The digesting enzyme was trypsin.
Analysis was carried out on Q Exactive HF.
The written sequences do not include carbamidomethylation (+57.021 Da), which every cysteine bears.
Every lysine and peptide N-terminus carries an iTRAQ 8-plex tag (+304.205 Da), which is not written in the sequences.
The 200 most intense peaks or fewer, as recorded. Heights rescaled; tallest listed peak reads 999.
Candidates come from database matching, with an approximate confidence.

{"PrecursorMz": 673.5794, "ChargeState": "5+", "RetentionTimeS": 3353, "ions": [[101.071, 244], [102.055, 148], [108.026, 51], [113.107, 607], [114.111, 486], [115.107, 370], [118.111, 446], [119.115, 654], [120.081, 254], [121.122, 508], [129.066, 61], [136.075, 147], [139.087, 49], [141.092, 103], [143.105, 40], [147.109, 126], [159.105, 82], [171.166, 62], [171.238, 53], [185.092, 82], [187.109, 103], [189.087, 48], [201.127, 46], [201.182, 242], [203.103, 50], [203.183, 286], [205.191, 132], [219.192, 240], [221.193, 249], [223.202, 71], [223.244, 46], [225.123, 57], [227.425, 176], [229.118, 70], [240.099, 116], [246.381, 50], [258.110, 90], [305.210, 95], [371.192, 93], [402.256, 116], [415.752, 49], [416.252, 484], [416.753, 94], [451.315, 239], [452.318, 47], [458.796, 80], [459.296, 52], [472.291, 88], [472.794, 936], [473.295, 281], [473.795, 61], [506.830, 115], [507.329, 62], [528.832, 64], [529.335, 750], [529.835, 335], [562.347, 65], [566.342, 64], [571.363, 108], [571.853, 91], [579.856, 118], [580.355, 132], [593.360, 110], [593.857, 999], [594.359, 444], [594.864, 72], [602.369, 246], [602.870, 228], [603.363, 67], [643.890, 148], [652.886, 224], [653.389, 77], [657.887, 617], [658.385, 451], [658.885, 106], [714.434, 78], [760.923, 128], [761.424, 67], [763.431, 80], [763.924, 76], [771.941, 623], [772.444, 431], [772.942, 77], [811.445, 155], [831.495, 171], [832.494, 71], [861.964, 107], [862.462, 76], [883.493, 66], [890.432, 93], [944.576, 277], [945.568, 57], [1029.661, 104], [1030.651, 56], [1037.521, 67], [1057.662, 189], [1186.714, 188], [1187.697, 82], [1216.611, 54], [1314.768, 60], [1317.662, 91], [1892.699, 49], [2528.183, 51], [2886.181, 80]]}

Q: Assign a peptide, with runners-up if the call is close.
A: RIQEIIEQLDVTTSEYEKEK (confidence 0.99)

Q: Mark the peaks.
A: 593.857 = b7++, 472.794 = b5++, 529.335 = b6++, 119.115 = reporter ion, 771.941 = b10++, 657.887 = b8++, 113.107 = reporter ion, 121.122 = reporter ion, 114.111 = reporter ion, 416.252 = b4++, 658.385 = b8++ isotope, 118.111 = reporter ion, 594.359 = b7++ isotope, 772.444 = b10++ isotope, 115.107 = reporter ion, 529.835 = b6++ isotope, 473.295 = b5++ isotope, 944.576 = b5, 101.071 = imm. Q, 451.315 = y1, 652.886 = y5++, 1057.662 = b6, 1186.714 = b7, 831.495 = b4, 811.445 = y8++, 102.055 = imm. E, 136.075 = imm. Y, 580.355 = y2, 760.923 = y7++, 240.099 = int(QE-H2O), 506.830 = y3++, 861.964 = y9++, 658.885 = b8++ 2nd isotope, 305.210 = cleaved tag, 416.753 = b4++ isotope, 371.192 = int(IQE), 258.110 = int(QE), 185.092 = int(TT-H2O), 763.431 = b10-NH3++, 714.434 = b9++, 653.389 = y5++ isotope, 772.942 = b10++ 2nd isotope, 862.462 = y9++ isotope, 594.864 = b7++ 2nd isotope, 832.494 = b4 isotope, 229.118 = int(LD), 761.424 = y7++ isotope, 562.347 = y2-H2O, 507.329 = y3++ isotope, 473.795 = b5++ 2nd isotope, 1314.768 = b8, 203.103 = int(TT), 189.087 = int(TS), 452.318 = y1 isotope